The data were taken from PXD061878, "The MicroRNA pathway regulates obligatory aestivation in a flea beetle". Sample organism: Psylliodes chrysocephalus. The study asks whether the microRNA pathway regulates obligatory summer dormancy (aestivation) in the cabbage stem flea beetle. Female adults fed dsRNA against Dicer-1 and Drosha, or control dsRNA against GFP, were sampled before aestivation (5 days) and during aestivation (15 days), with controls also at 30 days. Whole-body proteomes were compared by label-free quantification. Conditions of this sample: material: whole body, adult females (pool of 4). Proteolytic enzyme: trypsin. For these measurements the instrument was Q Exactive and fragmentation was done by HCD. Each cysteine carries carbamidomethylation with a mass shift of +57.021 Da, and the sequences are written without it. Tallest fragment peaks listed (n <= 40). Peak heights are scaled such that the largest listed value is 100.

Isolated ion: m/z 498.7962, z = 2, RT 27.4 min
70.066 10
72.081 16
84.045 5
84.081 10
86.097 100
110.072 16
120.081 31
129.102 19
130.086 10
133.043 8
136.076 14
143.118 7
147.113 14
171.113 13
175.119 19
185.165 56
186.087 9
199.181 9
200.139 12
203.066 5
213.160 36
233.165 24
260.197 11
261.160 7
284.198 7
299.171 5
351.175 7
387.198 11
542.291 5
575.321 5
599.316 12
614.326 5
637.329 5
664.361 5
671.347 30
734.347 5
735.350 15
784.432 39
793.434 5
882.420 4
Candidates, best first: {"VIIGQVPDR": "near certain"}
Elemental formula: C44H77N13O13
Monoisotopic mass: 995.5764 Da
Error: +1.5 ppm
Intensity explained: 59%
Bond coverage: 5 of 8
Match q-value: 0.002
Source protein: Protein FAM98A (PSYICH_LOCUS877, A0A9P0G584)
Observed mass: 995.578 Da
Order not shown by the fragments: V1-I2, Q5-V6, P7-D8
Interpreted peaks: immonium P (70.066), immonium V (72.081), immonium Q-NH3 (84.045), immonium L/I (86.097), IG-CO internal (143.118), IG internal (171.113), y_1 (175.119), a_2 (185.165), GQ internal (186.087), b_2 (213.160), IIG internal (284.198), IGQ internal (299.171), y_3 (387.198), y_5 (614.326), y_6 (671.347), y_7 (784.432)